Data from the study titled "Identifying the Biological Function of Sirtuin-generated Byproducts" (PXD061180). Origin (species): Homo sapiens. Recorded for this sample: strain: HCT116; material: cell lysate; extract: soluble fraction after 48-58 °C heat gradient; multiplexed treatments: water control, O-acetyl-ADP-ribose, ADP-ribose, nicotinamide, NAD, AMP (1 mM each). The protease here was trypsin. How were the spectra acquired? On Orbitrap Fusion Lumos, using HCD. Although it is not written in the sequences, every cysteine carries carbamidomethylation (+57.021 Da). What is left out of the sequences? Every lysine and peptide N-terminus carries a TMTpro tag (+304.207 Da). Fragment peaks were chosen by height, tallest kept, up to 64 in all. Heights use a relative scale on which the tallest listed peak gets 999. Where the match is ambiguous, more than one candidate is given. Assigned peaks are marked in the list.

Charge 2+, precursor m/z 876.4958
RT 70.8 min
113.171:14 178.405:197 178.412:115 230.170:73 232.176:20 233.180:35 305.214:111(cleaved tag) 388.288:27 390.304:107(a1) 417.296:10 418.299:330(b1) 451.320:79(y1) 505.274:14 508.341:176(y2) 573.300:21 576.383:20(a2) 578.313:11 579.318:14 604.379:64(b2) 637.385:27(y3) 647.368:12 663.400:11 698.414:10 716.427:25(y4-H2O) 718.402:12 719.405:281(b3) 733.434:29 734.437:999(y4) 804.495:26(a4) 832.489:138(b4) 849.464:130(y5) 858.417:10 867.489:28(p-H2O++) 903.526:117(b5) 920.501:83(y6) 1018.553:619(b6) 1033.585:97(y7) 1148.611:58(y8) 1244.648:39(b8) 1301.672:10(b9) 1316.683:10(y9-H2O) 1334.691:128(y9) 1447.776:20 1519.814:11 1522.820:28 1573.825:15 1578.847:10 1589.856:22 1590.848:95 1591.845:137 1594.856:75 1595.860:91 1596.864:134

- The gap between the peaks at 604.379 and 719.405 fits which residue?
  The separation is 115.026, consistent with aspartate (D) at residue mass 115.027.

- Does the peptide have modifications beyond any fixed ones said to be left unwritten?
  No, there is none to report.

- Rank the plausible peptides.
  IWDLADPEGK, almost certain

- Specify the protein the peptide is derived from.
  Epidermal growth factor receptor substrate 15-like 1 (EPS15L1, Q9UBC2), residues 56 to 65.

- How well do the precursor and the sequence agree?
  The mass error is +1.1 ppm, as the calculated m/z is 876.4948.